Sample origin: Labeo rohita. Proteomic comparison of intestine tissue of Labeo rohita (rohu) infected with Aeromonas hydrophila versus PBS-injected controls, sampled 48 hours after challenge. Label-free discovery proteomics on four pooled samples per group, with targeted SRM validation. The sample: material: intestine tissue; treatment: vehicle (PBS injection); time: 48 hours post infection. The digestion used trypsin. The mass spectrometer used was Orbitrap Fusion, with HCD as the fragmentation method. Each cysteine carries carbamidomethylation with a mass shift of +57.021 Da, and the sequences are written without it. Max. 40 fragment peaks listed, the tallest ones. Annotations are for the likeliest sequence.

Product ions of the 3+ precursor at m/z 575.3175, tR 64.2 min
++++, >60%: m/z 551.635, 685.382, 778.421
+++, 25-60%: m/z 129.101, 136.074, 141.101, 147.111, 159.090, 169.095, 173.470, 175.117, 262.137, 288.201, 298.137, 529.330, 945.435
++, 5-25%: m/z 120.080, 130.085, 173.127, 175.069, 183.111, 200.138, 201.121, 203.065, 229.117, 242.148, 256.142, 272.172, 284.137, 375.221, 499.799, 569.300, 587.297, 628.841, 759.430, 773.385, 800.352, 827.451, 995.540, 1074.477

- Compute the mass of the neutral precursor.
  From (m/z − 1.00728) × 3 we get 1722.931 Da.

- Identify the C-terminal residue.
  The residue is lysine (K).

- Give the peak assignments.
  {"129.101": "y1-H2O", "130.085": "y1-NH3", "141.101": "a2", "147.111": "y1", "159.090": "Imm-W", "169.095": "b2", "262.137": "y2", "375.221": "y3", "499.799": "y9(2+)", "551.635": "y14(3+)", "628.841": "y11(2+)", "685.382": "y12(2+)", "778.421": "y13(2+)"}

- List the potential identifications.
  APWLEETRAPVVLDK
Probability correct: 99%